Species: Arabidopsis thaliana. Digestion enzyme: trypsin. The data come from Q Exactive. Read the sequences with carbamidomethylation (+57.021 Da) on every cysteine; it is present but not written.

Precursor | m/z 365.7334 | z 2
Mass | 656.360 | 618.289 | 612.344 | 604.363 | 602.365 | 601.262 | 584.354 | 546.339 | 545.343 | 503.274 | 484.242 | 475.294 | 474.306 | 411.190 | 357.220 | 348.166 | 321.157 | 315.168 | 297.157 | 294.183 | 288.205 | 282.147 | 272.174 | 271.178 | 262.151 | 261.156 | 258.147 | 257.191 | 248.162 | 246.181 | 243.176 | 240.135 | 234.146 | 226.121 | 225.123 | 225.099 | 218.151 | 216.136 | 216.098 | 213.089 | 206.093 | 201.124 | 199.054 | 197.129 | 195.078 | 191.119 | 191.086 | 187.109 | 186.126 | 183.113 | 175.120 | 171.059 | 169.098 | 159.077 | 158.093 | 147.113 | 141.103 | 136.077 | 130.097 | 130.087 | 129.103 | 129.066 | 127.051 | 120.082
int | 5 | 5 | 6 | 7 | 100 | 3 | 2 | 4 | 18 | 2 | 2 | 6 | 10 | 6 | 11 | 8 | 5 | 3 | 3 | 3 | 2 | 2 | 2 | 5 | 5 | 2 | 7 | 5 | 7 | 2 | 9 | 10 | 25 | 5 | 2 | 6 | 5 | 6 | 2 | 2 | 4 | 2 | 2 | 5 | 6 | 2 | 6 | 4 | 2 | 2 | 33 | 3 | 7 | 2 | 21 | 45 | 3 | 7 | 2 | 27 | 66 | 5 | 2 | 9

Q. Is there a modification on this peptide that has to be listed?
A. No.

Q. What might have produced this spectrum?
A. KGASVIR
How sure: 98%

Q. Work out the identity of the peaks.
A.
  158.093 y(1)-NH3
  169.098 b(2)-NH3
  175.120 y(1)
  186.126 b(2)
  216.098 int. GAS
  240.135 b(3)-NH3
  258.147 int. ASV
  271.178 y(2)-NH3
  288.205 y(2)
  315.168 int. GASV
  357.220 p-NH3++
  474.306 y(4)
  545.343 y(5)
  584.354 y(6)-H2O
  602.365 y(6)

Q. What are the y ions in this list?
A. y1, y2, y4, y5 and y6.

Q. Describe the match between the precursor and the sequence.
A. Since the calculated m/z is 365.7321, the error works out to +3.5 ppm.

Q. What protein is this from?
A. Aminopeptidase M1 (APM1, Q8VZH2), residues 394 to 400 (other genes whose proteins hold it: 1).

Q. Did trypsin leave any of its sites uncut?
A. Cleavage did not occur after K1; the total is 1.